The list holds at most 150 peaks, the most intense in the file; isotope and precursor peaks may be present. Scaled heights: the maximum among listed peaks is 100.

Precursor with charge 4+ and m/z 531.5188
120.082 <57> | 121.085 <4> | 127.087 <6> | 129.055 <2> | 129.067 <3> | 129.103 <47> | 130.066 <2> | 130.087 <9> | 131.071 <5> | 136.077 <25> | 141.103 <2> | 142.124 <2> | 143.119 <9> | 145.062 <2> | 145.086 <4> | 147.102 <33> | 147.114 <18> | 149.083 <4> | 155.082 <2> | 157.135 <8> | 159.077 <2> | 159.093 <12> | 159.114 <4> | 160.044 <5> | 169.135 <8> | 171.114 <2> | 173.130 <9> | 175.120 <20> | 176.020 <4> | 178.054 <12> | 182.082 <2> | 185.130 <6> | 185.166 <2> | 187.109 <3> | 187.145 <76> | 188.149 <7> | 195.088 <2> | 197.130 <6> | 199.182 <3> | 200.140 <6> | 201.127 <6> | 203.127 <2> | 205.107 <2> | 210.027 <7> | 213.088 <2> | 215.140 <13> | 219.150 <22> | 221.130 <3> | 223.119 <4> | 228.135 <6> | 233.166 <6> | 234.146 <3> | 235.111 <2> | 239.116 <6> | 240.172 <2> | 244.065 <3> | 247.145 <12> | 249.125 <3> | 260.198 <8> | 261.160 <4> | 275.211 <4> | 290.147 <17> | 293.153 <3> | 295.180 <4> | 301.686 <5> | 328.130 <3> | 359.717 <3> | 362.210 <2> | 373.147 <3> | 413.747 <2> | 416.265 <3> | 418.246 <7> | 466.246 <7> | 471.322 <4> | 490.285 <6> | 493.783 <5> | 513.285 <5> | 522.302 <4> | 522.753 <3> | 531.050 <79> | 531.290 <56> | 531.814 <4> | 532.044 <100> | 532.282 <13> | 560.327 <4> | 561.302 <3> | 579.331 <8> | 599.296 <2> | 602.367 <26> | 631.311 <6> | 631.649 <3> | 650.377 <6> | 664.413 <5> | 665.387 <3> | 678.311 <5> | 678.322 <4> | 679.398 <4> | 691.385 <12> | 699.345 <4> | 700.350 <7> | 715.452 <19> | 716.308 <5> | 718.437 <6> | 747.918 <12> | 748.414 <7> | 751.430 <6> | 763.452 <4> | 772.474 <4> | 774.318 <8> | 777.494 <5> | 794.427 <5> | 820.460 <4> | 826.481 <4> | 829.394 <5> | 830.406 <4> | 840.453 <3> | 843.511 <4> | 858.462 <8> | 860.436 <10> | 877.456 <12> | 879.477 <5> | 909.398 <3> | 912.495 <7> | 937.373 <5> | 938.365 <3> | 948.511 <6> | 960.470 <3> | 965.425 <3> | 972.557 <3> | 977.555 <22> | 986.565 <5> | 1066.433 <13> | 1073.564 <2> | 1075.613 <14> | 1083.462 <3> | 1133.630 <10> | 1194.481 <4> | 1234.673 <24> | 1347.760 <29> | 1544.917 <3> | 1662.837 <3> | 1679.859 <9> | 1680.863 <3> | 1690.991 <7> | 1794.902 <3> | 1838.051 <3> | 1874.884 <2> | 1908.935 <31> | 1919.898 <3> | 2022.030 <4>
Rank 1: TLNDMRQEYEQLIAKN[Deamidated]R (confident, 99%)
Modified residues: deamidation on N16 | Chemical formula: C89H147N27O31S | Bonds covered: 11 of 16 | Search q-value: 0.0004 | From protein: Keratin, type I cytoskeletal 9 (KRT9, P35527) | Location: 322-338 | Organism: Homo sapiens | Order not fixed by the main ion series: M5-Y9, I13-A14
Fragment assignments:
187.145: a2
1908.935: y15
602.367: y5
136.077: immonium Y
175.120: y1
715.452: y6
290.147: y2
215.140: b2
1679.859: y13
418.246: y3
188.149: a2 M+1
197.130: b2-H2O
301.686: y5++
843.511: y7
826.481: y7-NH3
2022.030: y16
1662.837: y13-NH3
1794.902: y14
972.557: y8
1680.863: y13 M+1
413.747: y7-NH3++

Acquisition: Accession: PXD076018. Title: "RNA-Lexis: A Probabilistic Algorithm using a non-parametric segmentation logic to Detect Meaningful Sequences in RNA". The material is from Homo sapiens. Cleaved with trypsin. Instrument | Orbitrap Exploris 480. Where isotope peaks gave a fragment's charge, it was converted to its singly charged m/z.